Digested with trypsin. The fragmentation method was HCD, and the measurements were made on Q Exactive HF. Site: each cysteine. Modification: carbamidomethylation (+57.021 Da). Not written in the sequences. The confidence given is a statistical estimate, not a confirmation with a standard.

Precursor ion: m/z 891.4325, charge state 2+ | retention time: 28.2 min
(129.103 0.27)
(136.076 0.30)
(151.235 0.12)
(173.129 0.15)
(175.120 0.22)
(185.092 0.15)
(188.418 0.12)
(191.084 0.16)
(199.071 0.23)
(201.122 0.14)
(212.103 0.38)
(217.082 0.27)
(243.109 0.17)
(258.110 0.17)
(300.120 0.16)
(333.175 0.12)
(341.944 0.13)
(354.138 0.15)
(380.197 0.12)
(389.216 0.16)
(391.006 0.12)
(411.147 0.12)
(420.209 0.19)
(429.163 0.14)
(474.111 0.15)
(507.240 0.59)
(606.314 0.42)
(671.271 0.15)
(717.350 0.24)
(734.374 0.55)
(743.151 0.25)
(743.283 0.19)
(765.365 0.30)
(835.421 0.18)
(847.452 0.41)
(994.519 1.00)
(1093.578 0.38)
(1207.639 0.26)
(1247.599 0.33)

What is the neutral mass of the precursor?
It comes to 1780.850 Da, via (m/z − 1.00728) × 2.

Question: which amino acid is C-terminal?
Lysine, symbol K.

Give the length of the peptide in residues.
Peptide length = 16 residues.

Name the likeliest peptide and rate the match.
ETSEQNVFIQVSSADK (confidence 0.98)

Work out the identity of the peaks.
y9 994.52
y5 507.24
y7 734.37
y6 606.31
y8 847.45
y10 1093.58
y1-18 129.10
SE internal 217.08
y11 1207.64
y7-17 717.35
SE-18 internal 199.07
y4 420.21
QN internal 243.11
EQ internal 258.11
FIQ internal 389.22
b3-18 300.12
b6-18 671.27
b4-18 429.16
y3 333.18

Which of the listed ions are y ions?
y3, y4, y5, y6, y7, y8, y9, y10 and y11.

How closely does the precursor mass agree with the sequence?
The calculated m/z comes out at 891.4312, for an error of +1.4 ppm.